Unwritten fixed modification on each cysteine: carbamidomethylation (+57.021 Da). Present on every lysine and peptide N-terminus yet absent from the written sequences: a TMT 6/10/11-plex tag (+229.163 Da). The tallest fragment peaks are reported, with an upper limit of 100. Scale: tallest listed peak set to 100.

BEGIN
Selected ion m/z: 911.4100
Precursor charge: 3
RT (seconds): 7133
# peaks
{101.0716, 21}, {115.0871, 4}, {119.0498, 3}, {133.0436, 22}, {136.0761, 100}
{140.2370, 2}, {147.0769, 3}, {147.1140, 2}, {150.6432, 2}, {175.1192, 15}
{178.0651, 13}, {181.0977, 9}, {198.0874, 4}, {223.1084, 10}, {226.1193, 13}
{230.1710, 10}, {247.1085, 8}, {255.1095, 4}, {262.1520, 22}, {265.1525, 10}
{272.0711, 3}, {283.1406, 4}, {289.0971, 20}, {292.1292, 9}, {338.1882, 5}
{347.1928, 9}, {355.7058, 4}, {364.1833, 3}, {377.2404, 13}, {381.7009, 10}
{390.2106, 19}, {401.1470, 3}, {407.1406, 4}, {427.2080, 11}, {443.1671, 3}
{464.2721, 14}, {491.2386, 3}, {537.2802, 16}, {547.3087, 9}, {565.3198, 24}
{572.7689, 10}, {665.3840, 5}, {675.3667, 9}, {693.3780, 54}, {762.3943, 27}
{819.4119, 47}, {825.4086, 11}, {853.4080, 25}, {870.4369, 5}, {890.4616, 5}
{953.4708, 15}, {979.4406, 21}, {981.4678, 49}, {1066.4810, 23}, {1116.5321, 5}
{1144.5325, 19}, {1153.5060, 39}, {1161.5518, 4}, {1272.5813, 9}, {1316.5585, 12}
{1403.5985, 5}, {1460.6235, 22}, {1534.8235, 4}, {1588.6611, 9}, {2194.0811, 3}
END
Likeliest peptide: FSTQCQYQGSYSSCGPQFQSR (prob. 99%)
Mods: only the fixed ones; Molecular formula: C113[13C]4H171N32[15N]O39S2; Calculated monoisotopic mass: 2731.1958 Da; Error: +4.5 ppm; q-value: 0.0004
Ion assignments:
101.0716 → imm Q
133.0436 → imm C(cam)
136.0761 → imm Y
175.1192 → y1
226.1193 → internal PQ
230.1710 → cleaved tag
262.1520 → y2
283.1406 → internal GPQ
289.0971 → internal QC
292.1292 → internal QY
377.2404 → b1
381.7009 → y6^2
390.2106 → y3
464.2721 → b2
537.2802 → y4
547.3087 → b3-18
565.3198 → b3
665.3840 → a4
675.3667 → b4-18
693.3780 → b4
762.3943 → y6
819.4119 → y7
825.4086 → a5
853.4080 → b5
953.4708 → a6
979.4406 → y8
981.4678 → b6
1066.4810 → y9
1116.5321 → a7
1144.5325 → b7
1153.5060 → y10
1272.5813 → b8
1316.5585 → y11
1403.5985 → y12
1460.6235 → y13

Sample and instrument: Enzyme: trypsin. Acquired on Q Exactive HF.